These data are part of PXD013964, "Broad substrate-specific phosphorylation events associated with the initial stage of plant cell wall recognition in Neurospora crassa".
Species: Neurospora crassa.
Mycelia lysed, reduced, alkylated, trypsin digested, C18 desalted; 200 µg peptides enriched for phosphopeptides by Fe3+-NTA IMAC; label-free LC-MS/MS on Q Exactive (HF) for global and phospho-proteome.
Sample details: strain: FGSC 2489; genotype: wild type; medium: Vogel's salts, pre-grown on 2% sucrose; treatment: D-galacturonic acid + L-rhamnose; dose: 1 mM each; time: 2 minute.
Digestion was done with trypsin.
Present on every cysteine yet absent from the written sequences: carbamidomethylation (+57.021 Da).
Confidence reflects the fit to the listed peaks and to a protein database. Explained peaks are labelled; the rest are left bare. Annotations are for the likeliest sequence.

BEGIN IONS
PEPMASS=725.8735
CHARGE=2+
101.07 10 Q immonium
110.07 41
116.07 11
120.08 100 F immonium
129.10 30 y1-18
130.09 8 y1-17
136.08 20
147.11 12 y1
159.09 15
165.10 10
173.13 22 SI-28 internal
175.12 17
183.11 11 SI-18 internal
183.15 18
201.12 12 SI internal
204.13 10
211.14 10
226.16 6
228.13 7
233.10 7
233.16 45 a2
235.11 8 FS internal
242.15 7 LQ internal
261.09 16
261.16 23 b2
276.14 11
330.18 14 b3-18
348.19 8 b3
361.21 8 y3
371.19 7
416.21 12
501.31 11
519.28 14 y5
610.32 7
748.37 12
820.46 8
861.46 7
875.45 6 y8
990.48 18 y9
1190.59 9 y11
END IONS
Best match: IFSIDDLQSAAE(+14.02)K
Confidence: highly likely
Alternatives: n/a
Mods: methylation on E12; Elemental formula: C64H103N15O23; Intensity explained: 58%; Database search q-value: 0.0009; Source protein: Succinate--CoA ligase [ADP-forming] subunit beta, mitochondrial (tca-9, Q9P567); Protein's organism: Neurospora crassa; Measured neutral mass: 1449.732 Da; Residues whose order the peaks leave open: I1-F2, D6-Q8, S9-A10, A11-E12